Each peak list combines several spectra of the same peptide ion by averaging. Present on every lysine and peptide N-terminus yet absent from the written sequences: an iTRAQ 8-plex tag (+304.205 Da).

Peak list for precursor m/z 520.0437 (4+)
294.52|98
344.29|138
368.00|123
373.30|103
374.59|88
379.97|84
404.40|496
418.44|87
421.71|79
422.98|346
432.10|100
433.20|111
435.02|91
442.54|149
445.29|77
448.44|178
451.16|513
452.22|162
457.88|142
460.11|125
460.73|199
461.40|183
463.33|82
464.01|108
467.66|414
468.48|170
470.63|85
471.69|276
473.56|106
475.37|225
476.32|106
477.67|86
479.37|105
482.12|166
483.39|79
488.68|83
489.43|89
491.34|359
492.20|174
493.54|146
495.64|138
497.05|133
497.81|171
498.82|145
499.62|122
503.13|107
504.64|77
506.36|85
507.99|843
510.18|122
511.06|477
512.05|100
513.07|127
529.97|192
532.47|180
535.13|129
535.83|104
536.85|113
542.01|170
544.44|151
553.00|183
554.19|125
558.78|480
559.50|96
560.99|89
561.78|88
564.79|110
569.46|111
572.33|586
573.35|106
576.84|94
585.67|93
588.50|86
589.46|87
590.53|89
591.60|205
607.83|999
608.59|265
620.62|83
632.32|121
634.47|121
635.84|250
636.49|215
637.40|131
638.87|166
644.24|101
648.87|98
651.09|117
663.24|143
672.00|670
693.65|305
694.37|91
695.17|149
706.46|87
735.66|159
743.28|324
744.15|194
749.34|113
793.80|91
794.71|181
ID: VSPFQAEGLRPVMVSR
Match confidence: very high, 99%
Theoretical neutral mass: 2076.1457 Da
Intensity explained: 27%
Source protein: Translocase of chloroplast 33, chloroplastic (TOC33, O23680)
Location: 64-79
Protein's organism: Arabidopsis thaliana
Order not fixed by the main ion series: G8-L9, R10-R16
Fragment matches:
- b1, 404.40
- y7^2, 422.98
- b2, 491.34
- y9^2, 507.99
- y15^3, 558.78
- y10^2, 572.33
- b3, 588.50
- y11^2, 607.83
- y12^2, 672.00

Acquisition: The sample under study is from Arabidopsis thaliana. For these spectra the fragmentation method was CID. Expect fragment mass errors of up to 0.5 m/z.